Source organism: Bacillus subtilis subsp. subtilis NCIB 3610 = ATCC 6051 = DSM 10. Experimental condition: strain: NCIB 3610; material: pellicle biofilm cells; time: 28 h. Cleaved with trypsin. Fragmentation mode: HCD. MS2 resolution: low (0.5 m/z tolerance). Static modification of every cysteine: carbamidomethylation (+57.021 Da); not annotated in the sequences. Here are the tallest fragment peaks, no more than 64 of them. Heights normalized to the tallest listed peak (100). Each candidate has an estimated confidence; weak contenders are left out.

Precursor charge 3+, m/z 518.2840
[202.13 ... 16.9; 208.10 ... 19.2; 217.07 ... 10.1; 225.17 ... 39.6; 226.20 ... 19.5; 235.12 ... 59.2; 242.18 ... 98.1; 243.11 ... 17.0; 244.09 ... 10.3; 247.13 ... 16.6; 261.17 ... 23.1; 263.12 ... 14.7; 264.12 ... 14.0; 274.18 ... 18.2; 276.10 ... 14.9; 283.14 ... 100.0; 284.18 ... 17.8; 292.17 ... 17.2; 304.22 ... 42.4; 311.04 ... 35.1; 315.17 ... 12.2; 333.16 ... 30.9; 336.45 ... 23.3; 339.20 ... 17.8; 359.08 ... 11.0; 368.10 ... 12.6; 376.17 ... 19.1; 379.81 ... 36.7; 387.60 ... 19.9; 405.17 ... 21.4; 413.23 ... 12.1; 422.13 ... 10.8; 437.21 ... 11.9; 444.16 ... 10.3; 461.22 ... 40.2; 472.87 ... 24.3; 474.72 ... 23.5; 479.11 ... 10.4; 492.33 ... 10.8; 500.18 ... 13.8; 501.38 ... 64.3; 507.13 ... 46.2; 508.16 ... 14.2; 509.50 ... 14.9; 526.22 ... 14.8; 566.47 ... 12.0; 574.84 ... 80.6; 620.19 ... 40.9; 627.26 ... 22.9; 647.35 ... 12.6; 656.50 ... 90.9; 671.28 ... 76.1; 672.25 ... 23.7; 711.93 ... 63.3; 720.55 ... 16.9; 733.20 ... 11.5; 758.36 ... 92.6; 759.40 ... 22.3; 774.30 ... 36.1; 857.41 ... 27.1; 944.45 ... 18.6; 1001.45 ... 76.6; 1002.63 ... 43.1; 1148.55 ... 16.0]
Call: LQYFGSVSPIKGEK
Certainty: high
Other possibilities: -
Chemical formula: C72H113N17O21 | Theoretical neutral mass: 1551.8297 Da | Error: +0.3 ppm | Explained intensity: 50% | Bonds covered: 11 of 13 | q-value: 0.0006
Fragment matches:
ion	m/z
b(2)	242.18
y(7)	758.36
y(12)(2+)	656.50
y(11)(2+)	574.84
y(10)	1001.45
y(6)	671.28
y(10)(2+)	501.38
y(10) isotope	1002.63
y(4)	461.22
y(7)(2+)	379.81
y(3)	333.16
y(8)	857.41
y(9)(2+)	472.87
y(6) isotope	672.25
y(6)(2+)	336.45
y(7) isotope	759.40
b(3)	405.17
y(9)	944.45
y(13)(2+)	720.55
y(11)	1148.55
y(2)	276.10
y(3)-H2O	315.17
y(4)-NH3	444.16